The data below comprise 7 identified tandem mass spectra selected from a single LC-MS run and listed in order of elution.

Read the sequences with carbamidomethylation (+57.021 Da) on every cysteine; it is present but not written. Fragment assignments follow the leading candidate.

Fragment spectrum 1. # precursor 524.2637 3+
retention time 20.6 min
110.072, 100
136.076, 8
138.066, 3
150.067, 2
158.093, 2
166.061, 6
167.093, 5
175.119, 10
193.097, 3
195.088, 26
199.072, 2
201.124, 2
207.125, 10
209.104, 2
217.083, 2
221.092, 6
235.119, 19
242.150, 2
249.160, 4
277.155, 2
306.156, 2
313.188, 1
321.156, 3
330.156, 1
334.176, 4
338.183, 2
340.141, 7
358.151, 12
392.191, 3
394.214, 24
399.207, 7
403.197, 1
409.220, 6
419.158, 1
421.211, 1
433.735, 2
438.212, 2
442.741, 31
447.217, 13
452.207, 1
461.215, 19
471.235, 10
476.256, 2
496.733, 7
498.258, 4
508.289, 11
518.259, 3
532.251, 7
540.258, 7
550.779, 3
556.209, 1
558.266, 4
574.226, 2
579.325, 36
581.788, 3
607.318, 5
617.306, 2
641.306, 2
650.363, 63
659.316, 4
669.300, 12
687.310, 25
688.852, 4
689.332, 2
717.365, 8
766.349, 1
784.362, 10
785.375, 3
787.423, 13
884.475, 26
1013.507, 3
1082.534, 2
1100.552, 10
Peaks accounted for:
immonium H 110.072
y6 650.363
y5 579.325
y8²⁺ 442.741
b2 195.088
y8 884.475
b6 687.310
y7²⁺ 394.214
internal PH 235.119
b8²⁺ 461.215
y7 787.423
b6-H2O 669.300
b3 358.151
y4 508.289
internal PH-CO 207.125
y10 1100.552
y1 175.119
b4 471.235
b7 784.362
immonium Y 136.076
y13²⁺ 717.365
b9²⁺ 496.733
b10²⁺ 532.251
b3-H2O 340.141
b5-H2O 540.258
internal GY 221.092
y3 409.220
a2 167.093
y11²⁺ 607.318
b5 558.266
internal YI-CO 249.160
a6 659.316
y12²⁺ 688.852
internal GYI 334.176
y9-H2O²⁺ 498.258
y2-NH3 321.156
internal GY-CO 193.097
y10²⁺ 550.779
b7+i 785.375
b11²⁺ 581.788
precursor-H2O³⁺ 518.259
y3-NH3 392.191
y1-NH3 158.093
internal SE 217.083
internal PHA 306.156
internal AAV 242.150
b12²⁺ 617.306
internal HA 209.104
internal YI 277.155
y10-H2O 1082.534
internal IS 201.124
internal PHAAV 476.256
y2 338.183
internal SE-H2O 199.072
internal AAVA 313.188
b7-H2O 766.349
b8-H2O²⁺ 452.207
a3 330.156
internal GYIS 421.211
Shortlist:
- HGYISEPHAAVAYR: 0.99
Intensity explained: 93%
Cleavages seen: 13 of 13
Order taken from the database: none

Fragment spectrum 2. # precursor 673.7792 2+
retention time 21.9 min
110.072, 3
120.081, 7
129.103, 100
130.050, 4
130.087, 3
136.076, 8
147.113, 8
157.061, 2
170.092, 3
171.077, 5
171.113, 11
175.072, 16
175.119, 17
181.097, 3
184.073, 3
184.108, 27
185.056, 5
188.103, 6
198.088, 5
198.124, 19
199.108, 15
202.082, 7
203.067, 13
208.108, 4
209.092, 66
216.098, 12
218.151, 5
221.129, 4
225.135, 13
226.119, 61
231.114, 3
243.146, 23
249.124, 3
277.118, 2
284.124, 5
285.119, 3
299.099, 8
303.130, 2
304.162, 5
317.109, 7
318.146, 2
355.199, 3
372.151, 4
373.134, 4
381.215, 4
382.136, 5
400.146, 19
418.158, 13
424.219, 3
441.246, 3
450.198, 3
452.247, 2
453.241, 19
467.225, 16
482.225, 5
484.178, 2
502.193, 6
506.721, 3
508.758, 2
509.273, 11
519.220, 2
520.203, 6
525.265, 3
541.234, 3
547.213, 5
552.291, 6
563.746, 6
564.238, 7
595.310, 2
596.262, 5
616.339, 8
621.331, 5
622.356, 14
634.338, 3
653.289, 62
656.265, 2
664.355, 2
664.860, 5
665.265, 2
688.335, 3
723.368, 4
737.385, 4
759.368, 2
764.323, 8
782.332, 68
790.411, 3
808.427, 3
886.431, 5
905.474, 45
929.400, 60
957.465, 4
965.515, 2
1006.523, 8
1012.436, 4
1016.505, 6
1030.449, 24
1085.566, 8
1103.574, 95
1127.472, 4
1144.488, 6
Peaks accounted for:
y6 782.332
y5 653.289
y7 929.400
y8 1030.449
b4-H2O 400.146
y1 175.119
y3 467.225
a2 175.072
b4 418.158
b2 203.067
y6-H2O 764.323
immonium Y 136.076
b3-H2O 299.099
b3 317.109
y9-NH3²⁺ 564.238
immonium F 120.081
y9 1144.488
y9-H2O²⁺ 563.746
b2-H2O 185.056
y2 304.162
y4 596.262
b5-H2O 547.213
y9-NH3 1127.472
y8-H2O 1012.436
internal SNT-H2O 285.119
y3-NH3 450.198
y8-H2O²⁺ 506.721
y5-H2O²⁺ 318.146
internal SNT 303.130
precursor-NH3²⁺ 665.265
Shortlist:
- DSNTFEGEYER: 0.99
Intensity explained: 35%
Cleavages seen: 9 of 10
Order taken from the database: D1-S2
Apparently also in the isolation window: NKPTPADIGAYAK [z=2] - y1 147.113, y2 218.151, b2 243.146, y3 381.215, b4 441.246, y4 452.247, y5 509.273, y6 622.356, y7 737.385, y8 808.427, y9 905.474, b10 965.515, y10 1006.523, y11 1103.574

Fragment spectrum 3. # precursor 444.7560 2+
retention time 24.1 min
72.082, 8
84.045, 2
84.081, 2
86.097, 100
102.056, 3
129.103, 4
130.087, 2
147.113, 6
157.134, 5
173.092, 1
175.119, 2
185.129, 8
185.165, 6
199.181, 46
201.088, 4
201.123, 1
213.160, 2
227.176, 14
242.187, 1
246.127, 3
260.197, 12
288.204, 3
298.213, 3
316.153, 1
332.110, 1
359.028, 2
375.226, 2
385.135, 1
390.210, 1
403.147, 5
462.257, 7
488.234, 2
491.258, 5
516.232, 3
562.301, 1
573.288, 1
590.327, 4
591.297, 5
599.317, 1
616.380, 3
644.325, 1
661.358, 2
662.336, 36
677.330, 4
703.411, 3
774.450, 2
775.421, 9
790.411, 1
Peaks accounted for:
immonium L/I 86.097
a2 199.181
y6 662.336
b2 227.176
y2 260.197
y7 775.421
y4 462.257
y1 147.113
internal AESD 403.147
y5 591.297
internal AE 201.088
y1-H2O 129.103
b3 298.213
immonium E 102.056
y1-NH3 130.087
immonium K-NH3 84.081
y3 375.226
immonium E-H2O 84.045
internal AE-CO 173.092
internal ESD 332.110
y5-H2O 573.288
internal SDL 316.153
y2-H2O 242.187
y6-H2O 644.325
Shortlist:
- LLAESDLK: 0.99
Intensity explained: 78%
Cleavages seen: 7 of 7
Order taken from the database: none
Apparently also in the isolation window: IALVTGASR [z=2] - y1 175.119, b2 185.129, y4 390.210, y5 491.258, y6 590.327, y7 703.411, y8 774.450

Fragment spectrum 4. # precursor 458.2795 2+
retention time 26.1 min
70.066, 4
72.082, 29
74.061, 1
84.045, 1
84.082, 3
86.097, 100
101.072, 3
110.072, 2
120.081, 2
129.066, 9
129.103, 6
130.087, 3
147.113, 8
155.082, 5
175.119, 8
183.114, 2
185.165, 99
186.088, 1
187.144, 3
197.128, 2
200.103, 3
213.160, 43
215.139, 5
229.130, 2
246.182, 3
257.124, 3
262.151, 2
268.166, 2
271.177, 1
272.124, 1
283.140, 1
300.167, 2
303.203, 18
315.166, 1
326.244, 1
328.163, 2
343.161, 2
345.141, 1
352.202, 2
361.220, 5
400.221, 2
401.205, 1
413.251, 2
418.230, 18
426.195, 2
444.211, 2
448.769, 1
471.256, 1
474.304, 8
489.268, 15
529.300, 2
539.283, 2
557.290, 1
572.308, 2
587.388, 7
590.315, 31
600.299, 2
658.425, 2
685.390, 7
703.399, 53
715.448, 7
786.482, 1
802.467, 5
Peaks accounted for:
immonium L/I 86.097
immonium V 72.082
b2 129.066
y1 175.119
y4 474.304
y5 587.388
y7 715.448
y3 361.220
a2 101.072
b3 200.103
b4 257.124
y2 262.151
b5 328.163
y6 658.425
a5 300.167
y9-H2O²⁺ 413.251
a4 229.130
y8 786.482
internal GAG 186.088
precursor-H2O²⁺ 448.769
internal LLV 326.244
Shortlist:
- AGAGALLVSR via the M+1 peak: 0.85
Intensity explained: 35%
Cleavages seen: 8 of 9
Order taken from the database: A1-G2

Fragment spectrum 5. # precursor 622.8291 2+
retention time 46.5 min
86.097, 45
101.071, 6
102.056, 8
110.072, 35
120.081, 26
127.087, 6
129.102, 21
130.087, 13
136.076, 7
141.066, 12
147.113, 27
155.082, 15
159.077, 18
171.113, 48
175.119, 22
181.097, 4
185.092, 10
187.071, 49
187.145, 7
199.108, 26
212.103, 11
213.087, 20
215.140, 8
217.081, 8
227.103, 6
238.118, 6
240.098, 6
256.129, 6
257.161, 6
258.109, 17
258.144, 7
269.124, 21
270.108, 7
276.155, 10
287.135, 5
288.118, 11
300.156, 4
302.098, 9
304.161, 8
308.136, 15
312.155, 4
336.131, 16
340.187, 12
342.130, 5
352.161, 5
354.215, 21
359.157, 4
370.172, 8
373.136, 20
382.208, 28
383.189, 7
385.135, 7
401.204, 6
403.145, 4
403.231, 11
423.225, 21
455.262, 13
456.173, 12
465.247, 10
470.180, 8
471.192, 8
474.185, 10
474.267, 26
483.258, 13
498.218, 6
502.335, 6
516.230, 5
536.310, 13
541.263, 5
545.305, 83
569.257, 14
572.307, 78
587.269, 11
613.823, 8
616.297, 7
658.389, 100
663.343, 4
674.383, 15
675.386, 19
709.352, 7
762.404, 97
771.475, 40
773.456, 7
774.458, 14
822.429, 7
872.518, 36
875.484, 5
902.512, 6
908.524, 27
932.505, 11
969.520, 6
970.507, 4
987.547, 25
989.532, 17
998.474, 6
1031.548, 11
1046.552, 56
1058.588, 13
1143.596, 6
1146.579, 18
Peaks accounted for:
y6 658.389
y5 545.305
b2 187.071
immonium L/I 86.097
y7 771.475
y8 872.518
y4 474.267
y9 987.547
y1 175.119
b4 373.136
a2 159.077
b3 258.109
b6-H2O 569.257
y10 1058.588
b5-H2O 456.173
y3 403.231
b6 587.269
internal ADT 288.118
b5 474.185
internal DAD 302.098
immonium E 102.056
precursor-H2O²⁺ 613.823
y2 304.161
internal ADT-H2O 270.108
b3-H2O 240.098
internal ADTL 401.204
y2-NH3 287.135
internal DADT 403.145
internal AVE 300.156
Shortlist:
- ADADTLIAAVER: 0.99
Intensity explained: 38%
Cleavages seen: 10 of 11
Order taken from the database: A1-D2

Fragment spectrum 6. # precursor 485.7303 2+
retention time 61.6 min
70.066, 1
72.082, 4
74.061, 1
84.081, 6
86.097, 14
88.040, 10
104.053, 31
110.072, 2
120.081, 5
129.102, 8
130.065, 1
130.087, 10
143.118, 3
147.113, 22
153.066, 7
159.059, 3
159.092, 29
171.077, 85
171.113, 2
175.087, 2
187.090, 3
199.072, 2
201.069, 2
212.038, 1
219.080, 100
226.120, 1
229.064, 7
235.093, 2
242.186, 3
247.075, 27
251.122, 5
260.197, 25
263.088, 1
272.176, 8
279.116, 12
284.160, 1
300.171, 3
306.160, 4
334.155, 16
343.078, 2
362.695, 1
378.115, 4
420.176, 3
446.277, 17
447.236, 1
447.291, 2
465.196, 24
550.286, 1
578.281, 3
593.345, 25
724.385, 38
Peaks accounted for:
a2 219.080
y5 724.385
immonium M 104.053
immonium W 159.092
b2 247.075
y4 593.345
y2 260.197
internal MFW 465.196
y1 147.113
y3 446.277
internal FW 334.155
immonium L/I 86.097
internal MF 279.116
a1 88.040
y1-NH3 130.087
y1-H2O 129.102
internal WI-CO 272.176
b2-H2O 229.064
immonium K-NH3 84.081
immonium F 120.081
internal MF-CO 251.122
b3 378.115
internal FW-CO 306.160
internal WI 300.171
internal MFWI 578.281
y2-H2O 242.186
internal MM-CO 235.093
internal MM 263.088
internal FWI 447.236
y5²⁺ 362.695
Shortlist:
- DMMFWIK: 0.99
Intensity explained: 78%
Cleavages seen: 5 of 6
Order taken from the database: D1-M2

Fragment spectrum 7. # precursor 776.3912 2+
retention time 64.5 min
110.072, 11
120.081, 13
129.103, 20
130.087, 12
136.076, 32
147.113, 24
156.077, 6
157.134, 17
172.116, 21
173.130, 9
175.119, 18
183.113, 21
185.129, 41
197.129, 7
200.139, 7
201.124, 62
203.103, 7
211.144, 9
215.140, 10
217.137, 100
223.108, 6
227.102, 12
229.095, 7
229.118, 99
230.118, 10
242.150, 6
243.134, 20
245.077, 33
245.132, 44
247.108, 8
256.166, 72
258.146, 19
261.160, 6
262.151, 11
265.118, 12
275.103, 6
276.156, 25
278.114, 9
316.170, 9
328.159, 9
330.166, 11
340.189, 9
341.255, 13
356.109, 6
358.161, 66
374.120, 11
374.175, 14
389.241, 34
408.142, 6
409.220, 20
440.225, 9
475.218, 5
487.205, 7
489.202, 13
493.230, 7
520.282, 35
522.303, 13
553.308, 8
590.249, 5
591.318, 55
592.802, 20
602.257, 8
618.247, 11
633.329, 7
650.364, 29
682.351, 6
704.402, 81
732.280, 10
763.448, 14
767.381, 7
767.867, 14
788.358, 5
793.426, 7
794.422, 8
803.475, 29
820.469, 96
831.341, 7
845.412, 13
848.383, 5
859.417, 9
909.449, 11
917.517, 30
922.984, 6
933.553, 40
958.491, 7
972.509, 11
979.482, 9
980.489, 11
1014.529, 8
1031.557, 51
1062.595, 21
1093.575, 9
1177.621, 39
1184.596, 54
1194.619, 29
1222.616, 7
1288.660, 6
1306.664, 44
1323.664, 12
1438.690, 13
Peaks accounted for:
internal ML-CO 217.137
b2 229.118
y6 704.402
b3 358.161
a2 201.124
y5 591.318
y9 1031.557
internal ML 245.132
internal LA 185.129
y4 520.282
y3 389.241
internal DE 245.077
immonium Y 136.076
y8 917.517
y7 803.475
y10 1194.619
y2 276.156
y1 147.113
y1-H2O 129.103
internal LE 243.134
y2-H2O 258.146
internal LA-CO 157.134
internal MLE 374.175
y12 1438.690
y11 1323.664
y1-NH3 130.087
a3 330.166
b5-NH3 618.247
b2+i 230.118
internal LE-CO 215.140
b6-NH3 732.280
internal LAM 316.170
internal NNV 328.159
internal YN 278.114
internal NN 229.095
precursor-H2O²⁺ 767.381
internal DEY 408.142
b7 848.383
Shortlist:
- LDEYNNVLAMLEK: 0.99
Intensity explained: 54%
Cleavages seen: 12 of 12
Order taken from the database: none

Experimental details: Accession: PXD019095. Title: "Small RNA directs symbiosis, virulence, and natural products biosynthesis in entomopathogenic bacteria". Biological source: Photorhabdus laumondii. The digestion used trypsin. Data were collected on Q Exactive.